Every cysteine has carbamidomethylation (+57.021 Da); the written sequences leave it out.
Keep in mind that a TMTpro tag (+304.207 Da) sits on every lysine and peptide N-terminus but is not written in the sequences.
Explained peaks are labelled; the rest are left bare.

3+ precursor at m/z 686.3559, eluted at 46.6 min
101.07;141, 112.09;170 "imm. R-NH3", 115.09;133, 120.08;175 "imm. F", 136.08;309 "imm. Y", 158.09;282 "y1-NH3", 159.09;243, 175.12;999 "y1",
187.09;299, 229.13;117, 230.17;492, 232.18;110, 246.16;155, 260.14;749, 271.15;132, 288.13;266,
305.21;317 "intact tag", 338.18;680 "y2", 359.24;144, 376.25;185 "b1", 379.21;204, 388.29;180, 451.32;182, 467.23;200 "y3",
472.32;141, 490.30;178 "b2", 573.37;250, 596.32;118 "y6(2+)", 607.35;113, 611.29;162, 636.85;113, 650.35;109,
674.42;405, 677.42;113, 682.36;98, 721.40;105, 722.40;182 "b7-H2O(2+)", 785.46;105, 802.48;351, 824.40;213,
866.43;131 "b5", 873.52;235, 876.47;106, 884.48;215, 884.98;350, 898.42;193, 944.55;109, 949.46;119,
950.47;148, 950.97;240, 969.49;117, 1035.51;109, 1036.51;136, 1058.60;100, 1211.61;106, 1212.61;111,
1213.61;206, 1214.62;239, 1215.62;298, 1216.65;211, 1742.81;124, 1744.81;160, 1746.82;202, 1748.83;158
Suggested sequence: ANFNDKYEEYR, 99%
Elemental formula: C80[13C]14H139N19[15N]4O28
Bond coverage: 6 of 10
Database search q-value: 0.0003
Neutral mass: 2056.046 Da
Stretches of unproven order: F3-D5, K6-E8

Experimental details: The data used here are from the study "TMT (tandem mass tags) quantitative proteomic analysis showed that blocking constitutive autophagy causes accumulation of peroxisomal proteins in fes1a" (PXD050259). Sample organism: Arabidopsis thaliana. Sample details: material: seedlings; medium: MS solid medium. Digestion of the proteins employed trypsin. Peptides were fragmented with HCD and the spectra were recorded on Q Exactive HF.